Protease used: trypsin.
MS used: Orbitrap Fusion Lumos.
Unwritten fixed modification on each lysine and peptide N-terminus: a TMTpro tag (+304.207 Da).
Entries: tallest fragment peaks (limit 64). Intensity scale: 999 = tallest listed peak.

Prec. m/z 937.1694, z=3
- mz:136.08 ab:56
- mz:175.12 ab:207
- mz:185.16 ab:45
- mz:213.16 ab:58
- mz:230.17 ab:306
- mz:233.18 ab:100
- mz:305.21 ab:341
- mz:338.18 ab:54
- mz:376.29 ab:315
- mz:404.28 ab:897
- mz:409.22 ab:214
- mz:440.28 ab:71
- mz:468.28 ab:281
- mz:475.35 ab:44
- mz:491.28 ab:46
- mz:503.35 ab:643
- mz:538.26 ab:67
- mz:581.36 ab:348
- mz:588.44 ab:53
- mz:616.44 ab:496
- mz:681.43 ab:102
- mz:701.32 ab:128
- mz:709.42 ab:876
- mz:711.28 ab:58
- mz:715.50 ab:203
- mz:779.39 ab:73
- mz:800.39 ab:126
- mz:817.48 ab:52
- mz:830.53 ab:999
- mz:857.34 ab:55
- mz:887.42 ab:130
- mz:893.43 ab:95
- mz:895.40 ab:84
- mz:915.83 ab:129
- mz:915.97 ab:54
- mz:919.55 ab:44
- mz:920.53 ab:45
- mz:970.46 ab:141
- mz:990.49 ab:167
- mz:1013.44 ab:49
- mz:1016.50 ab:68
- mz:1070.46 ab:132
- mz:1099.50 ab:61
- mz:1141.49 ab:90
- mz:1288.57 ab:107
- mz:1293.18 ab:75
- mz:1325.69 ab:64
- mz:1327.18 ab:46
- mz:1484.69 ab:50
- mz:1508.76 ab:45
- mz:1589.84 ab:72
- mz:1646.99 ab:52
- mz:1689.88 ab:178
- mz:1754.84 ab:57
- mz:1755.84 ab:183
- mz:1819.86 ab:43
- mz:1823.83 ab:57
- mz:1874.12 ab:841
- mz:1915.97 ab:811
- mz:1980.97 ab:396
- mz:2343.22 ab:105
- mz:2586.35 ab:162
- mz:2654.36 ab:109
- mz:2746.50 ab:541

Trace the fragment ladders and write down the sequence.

For the precursor at m/z 937.1694 in charge state 3+, the neutral mass is 2808.486 Da.

y series from the C-terminal end, starting value H2O + H+ (19.018):
y1 175.12: +156.10 = R
y2 338.18: +163.06 = Y
y3 409.22: +71.04 = A
y4 538.26: +129.04 = E
y5 701.32: +163.06 = Y
y6 800.39: +99.07 = V
y7 887.42: +87.03 = S
Remainder from the last y ion to MH+: 1922.07 = a gap (residues unknown)

The b ions, taken from the N-terminus, build up from a proton (1.007):
b1 404.28: +403.27 = V with the terminal +304.21
b2 503.35: +99.07 = V
b3 616.44: +113.09 = L/I
b4 715.50: +99.06 = V
b5 830.53: +115.03 = D
b? 1646.99: +816.46 = a gap (residues unknown)

b 1646.99 plus y 887.42 differs from the neutral mass plus two protons by 276.09 = a gap that fits E + M(+15.99) (order open)

These singly charged ions give only part of the sequence: VVLVD<gap 816.46><gap 276.09>SVYEAYR. Read L as L or I.

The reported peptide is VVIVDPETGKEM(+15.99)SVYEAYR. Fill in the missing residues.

PETGK(+304.21) accounts for the 816.46 gap (calc. 816.467).
EM(+15.99) accounts for the 276.09 gap (calc. 276.078).
Peptide mass: 2808.486 Da (calculated).

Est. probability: 0.99
Matched peaks: y1 +R = 175.12; y2 +Y = 338.18; y3 +A = 409.22; y4 +E = 538.26; y5 +Y = 701.32; y6 +V = 800.39; y7 +S = 887.42; y14^2+ = 990.49; b1 +V = 404.28; b2 +V = 503.35; b3 +I = 616.44; b4 +V = 715.50; b5 +D = 830.53; b10 = 1646.99; y8-64 = 970.46; y9-64 = 1099.50; y12-64 = 1689.88; y14-64 = 1915.97; a1 = 376.29; a2 = 475.35; a3 = 588.44; precursor-64^3+ = 915.83; internal PETGK = 817.48; imm Y = 136.08; tag ion = 305.21